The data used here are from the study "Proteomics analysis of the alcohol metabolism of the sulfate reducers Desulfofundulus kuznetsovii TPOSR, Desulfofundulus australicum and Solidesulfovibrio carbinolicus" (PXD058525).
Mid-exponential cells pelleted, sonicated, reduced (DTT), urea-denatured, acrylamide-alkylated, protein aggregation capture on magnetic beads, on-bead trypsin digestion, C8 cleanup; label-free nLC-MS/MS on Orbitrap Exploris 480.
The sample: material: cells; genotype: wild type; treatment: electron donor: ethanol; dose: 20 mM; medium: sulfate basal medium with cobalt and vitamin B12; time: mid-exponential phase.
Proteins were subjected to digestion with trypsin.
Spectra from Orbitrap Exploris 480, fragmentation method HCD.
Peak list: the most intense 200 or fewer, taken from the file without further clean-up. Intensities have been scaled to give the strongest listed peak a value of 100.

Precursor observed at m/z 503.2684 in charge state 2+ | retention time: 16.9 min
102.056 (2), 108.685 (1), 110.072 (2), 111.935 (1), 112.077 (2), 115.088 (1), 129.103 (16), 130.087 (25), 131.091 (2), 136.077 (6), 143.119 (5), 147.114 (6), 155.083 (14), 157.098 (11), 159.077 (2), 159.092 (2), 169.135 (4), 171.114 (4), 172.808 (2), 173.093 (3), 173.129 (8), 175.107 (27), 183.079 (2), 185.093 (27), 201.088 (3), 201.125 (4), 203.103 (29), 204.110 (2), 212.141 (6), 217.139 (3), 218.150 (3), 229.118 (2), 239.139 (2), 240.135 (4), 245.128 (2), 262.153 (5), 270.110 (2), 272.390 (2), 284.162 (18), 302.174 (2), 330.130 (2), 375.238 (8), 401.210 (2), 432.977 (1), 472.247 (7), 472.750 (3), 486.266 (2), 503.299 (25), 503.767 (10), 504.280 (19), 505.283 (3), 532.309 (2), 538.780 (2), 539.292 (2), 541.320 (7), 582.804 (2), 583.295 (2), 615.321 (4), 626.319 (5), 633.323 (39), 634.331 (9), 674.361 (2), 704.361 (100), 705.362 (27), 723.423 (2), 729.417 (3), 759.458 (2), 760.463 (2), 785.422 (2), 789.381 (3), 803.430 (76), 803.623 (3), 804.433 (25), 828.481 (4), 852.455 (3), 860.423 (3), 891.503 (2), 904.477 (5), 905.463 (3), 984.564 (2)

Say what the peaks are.
  262.153 y2 +SR
  375.238 y3 +L
  633.323 y5 +EE
  704.361 y6 +A
  803.430 y7 +V
  904.477 y8 +T
  203.103 b2 +TT
  302.174 b3 +V
  245.128 y2-17
  486.266 y4-18
  785.422 y7-18
  185.093 b2-18
  284.162 b3-18
  175.107 a2
  143.119 VA-28 internal
  171.114 VA internal
  173.093 AE-28 internal
  173.129 TV-28 internal
  183.079 AE-18 internal
  201.088 AE internal
  201.125 TV internal
  330.130 AEE internal
  102.056 immonium E
  634.331 y5 13C
  705.362 y6 13C
  804.433 y7 13C

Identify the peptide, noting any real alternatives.
TTVAEELSR
Reliability: 99%

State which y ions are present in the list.
y2, y3, y5, y6, y7 and y8.

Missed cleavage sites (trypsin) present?
It has none.